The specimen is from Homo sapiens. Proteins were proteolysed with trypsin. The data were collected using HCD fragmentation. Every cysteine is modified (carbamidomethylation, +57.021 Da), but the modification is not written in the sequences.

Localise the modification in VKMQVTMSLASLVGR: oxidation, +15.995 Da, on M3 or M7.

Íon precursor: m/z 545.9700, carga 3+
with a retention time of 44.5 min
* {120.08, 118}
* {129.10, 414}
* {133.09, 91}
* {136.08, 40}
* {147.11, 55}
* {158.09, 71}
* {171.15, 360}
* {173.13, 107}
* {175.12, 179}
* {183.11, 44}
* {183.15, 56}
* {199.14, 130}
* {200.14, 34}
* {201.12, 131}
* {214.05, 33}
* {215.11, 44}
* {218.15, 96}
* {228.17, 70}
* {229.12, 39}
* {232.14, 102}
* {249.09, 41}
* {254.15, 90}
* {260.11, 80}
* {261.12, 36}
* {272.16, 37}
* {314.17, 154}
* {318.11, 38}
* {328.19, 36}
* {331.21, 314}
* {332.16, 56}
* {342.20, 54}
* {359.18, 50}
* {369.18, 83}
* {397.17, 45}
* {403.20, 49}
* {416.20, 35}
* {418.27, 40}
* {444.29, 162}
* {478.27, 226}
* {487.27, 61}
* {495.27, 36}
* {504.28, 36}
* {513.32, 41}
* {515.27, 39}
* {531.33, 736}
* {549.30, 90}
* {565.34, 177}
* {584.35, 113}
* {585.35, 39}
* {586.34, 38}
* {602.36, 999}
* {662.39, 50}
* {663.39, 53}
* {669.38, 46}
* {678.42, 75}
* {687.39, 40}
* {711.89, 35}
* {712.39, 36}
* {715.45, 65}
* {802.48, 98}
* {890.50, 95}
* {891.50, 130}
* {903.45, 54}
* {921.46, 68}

A fit to b4 at 487.27, b5 at 586.34 and b6 at 687.39 is obtained with M7 and not with M3. M7 is the modified position, so the peptide reads VKMQVTM(ox)SLASLVGR.

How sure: 98%
Marked peaks: 158.09 y1-17; 173.13 VT-28 internal; 175.12 y1; 183.11 VT-18 internal; 201.12 VT internal; 215.11 y2-17; 228.17 b2; 232.14 y2; 249.09 TM(ox) internal; 254.15 SLA-18 internal; 260.11 MQ internal; 272.16 SLA internal; 331.21 y3; 359.18 MQV internal; 444.29 y4; 487.27 b4; 513.32 y5-18; 531.33 y5; 584.35 y6-18; 586.34 b5; 602.36 y6; 669.38 b6-18; 687.39 b6; 715.45 y7; 802.48 y8; 903.45 b8-18; 921.46 b8